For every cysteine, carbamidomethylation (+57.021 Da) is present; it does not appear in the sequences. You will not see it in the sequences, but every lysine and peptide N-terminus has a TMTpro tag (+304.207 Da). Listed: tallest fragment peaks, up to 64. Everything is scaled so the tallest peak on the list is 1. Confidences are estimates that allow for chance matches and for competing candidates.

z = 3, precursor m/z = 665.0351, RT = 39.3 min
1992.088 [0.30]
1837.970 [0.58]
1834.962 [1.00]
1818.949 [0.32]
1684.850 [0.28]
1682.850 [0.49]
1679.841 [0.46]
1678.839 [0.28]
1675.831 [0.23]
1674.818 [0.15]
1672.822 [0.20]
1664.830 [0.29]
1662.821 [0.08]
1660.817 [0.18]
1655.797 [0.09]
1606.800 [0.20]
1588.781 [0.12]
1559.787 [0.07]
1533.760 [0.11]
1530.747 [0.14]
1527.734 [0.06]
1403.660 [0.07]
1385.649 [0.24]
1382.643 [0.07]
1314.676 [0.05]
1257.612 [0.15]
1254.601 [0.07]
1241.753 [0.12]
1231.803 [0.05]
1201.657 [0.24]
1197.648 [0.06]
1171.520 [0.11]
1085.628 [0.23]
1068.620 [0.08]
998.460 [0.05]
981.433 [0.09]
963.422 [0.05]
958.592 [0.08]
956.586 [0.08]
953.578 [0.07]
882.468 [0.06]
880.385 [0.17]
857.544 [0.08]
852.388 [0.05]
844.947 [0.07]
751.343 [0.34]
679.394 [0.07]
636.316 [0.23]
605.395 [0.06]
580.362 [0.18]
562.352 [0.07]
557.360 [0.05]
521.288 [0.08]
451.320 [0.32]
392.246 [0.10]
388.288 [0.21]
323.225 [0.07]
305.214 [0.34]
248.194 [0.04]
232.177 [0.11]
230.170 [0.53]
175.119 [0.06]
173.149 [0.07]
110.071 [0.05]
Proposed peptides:
1) SEDDETKEK - almost certain, 99%
Mods: only the fixed ones; Chemical formula: C66[13C]21H144N14[15N]6O31; Monoisotopic mass: 1992.0833 Da; Mass error: +0.1 ppm; Intensity explained: 19%; Backbone bonds with an ion: 8 of 8; Order not shown by the fragments: none
Peak labels: 451.320 -> y1; 580.362 -> y2; 557.360 -> y4++; 679.394 -> y6++; 392.246 -> b1; 521.288 -> b2; 636.316 -> b3; 751.343 -> b4; 880.385 -> b5; 981.433 -> b6; 562.352 -> y2-H2O; 963.422 -> b6-H2O; 852.388 -> a5; 305.214 -> whole tag

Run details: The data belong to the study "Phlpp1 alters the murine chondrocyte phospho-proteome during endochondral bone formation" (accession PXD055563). The sample comes from Mus musculus. The sample: material: chondrocytes; extract: total protein (unenriched); fraction: 05. Enzyme: trypsin. Spectra from Orbitrap Fusion Lumos.